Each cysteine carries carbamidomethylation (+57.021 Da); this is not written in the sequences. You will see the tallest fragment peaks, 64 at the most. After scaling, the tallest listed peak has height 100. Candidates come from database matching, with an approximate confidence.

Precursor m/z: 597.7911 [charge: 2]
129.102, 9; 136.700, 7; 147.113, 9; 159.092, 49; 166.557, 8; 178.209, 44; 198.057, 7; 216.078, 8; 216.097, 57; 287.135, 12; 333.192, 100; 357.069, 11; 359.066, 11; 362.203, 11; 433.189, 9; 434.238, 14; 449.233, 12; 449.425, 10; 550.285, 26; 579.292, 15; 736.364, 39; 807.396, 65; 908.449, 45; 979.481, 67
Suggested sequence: TNATAWTSSQK (prob. 99%)
Precursor mass error: -0.0 ppm; Cleavages seen: 8 of 10; Taxon: Trichoplusia ni; Precursor neutral mass: 1193.568 Da
Peaks accounted for: 147.113 (y1) | 362.203 (y3) | 449.233 (y4) | 550.285 (y5) | 736.364 (y6) | 807.396 (y7) | 908.449 (y8) | 979.481 (y9) | 216.097 (b2) | 287.135 (b3) | 129.102 (y1-H2O) | 159.092 (immonium W)

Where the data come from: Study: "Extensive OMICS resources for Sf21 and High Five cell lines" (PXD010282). The study covers Spodoptera frugiperda and Trichoplusia ni. Cleavage enzyme: trypsin. Where isotope peaks gave a fragment's charge, it was converted to its singly charged m/z.